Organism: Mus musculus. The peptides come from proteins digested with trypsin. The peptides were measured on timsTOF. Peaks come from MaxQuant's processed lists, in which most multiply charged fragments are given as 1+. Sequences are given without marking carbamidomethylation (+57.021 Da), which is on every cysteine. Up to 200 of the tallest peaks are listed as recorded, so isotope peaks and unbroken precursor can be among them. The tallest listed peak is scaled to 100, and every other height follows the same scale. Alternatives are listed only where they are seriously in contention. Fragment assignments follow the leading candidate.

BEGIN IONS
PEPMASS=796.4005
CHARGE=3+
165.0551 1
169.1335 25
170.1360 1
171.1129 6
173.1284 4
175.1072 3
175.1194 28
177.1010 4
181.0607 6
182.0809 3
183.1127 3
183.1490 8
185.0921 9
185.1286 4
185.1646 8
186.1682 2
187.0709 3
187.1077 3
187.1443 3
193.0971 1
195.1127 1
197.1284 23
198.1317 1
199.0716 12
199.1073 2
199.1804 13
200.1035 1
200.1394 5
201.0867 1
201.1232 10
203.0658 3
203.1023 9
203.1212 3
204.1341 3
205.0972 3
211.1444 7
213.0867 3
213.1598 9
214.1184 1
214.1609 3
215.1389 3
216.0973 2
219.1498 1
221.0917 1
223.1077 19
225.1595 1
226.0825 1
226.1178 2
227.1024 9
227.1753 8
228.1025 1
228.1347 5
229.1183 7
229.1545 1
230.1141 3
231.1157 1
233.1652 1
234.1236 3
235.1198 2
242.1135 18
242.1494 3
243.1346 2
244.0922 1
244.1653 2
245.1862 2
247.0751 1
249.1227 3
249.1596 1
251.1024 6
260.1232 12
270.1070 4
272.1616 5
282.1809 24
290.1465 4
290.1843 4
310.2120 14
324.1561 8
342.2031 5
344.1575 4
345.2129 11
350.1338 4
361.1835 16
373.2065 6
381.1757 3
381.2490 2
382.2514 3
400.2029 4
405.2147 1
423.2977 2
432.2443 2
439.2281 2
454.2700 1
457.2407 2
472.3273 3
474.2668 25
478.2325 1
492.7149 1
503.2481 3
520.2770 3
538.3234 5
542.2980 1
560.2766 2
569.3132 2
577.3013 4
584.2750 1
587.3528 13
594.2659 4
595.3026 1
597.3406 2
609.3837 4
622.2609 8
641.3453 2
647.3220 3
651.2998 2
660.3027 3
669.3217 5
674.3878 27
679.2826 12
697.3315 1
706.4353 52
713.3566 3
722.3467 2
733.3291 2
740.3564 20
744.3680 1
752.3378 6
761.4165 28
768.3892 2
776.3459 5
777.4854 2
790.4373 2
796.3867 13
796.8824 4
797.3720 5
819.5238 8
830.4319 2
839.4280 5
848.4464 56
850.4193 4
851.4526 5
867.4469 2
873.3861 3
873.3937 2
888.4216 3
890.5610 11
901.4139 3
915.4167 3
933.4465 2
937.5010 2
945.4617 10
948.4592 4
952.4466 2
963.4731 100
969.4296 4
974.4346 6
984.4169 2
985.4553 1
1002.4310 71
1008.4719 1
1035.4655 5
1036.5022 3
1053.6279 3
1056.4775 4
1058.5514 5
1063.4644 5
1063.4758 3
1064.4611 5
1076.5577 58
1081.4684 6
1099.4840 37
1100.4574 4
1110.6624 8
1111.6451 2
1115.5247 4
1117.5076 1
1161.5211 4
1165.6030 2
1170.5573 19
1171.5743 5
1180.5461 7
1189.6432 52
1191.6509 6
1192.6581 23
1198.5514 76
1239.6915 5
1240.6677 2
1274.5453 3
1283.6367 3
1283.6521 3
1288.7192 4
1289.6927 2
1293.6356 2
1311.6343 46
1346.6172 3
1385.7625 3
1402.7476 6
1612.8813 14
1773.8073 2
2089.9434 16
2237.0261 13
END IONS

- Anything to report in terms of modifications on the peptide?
  No modification to report.

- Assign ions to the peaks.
  175.1194 is y1+ +R; 290.1465 is y2+ +D; 361.1835 is y3+ +A; 474.2668 is y4+ +L; 587.3528 is y5+ +I; 674.3878 is y6+ +S; 761.4165 is y7+ +S; 848.4464 is y8+ +S; 963.4731 is y9+ +D; 1076.5577 is y10+ +L; 1189.6432 is y11+ +L; 1288.7192 is y12+ +V; 1385.7625 is y13+ +P; 251.1024 is b2+ +SY; 622.2609 is b5+ +SFH; 679.2826 is b6+ +G; 873.3861 is b8+ +PP; 1002.4310 is b9+ +E; 1099.4840 is b10+ +P; 1198.5514 is b11+ +V; 1311.6343 is b12+ +L; 344.1575 is y3-NH3+; 457.2407 is y4-NH3+; 830.4319 is y8-H2O+; 945.4617 is y9-H2O+; 1058.5514 is y10-H2O+; 984.4169 is b9-H2O+; 492.7149 is b9-H2O++; 1081.4684 is b10-H2O+; 1180.5461 is b11-H2O+; 1293.6356 is b12-H2O+; 647.3220 is b12-H2O++; 948.4592 is b18-H2O++; 223.1077 is a2+; 594.2659 is a5+; 974.4346 is a9+; 1170.5573 is a11+; 1283.6367 is a12+; 169.1335 is int(PV-CO); 173.1284 is int(SI-CO); 183.1127 is int(SI-H2O); 185.1286 is int(LA); 185.1646 is int(VL-CO); 187.0709 is int(AD); 195.1127 is int(PP); 197.1284 is int(PV); 199.1073 is int(PE-CO); 199.1804 is int(LL-CO); 201.1232 is int(SI); 203.0658 is int(DS); 213.1598 is int(VL); 227.1024 is int(PE); 227.1753 is int(LL); 229.1183 is int(LD); 310.2120 is int(PVL); 324.1561 is int(PPE); 342.2031 is int(LLD); 381.1757 is int(GPPE); 423.2977 is int(PVLL); 520.2770 is int(PPEPV); 538.3234 is int(PVLLD); 170.1360 is int(PV-CO) isotope; 186.1682 is int(VL-CO) isotope; 198.1317 is int(PV) isotope; 214.1609 is int(VL) isotope

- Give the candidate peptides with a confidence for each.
  SYSFHGPPEPVLLDSSSILADR
Certainty: 99%

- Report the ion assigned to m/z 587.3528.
  At m/z 587.3528 the ion is y5+, which denotes the last 5 residues (ILADR), charge 1+.

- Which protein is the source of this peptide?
  Protein transport protein Sec23B (Sec23b, Q9D662), residues 627 to 648.

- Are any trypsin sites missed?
  No missed cleavages.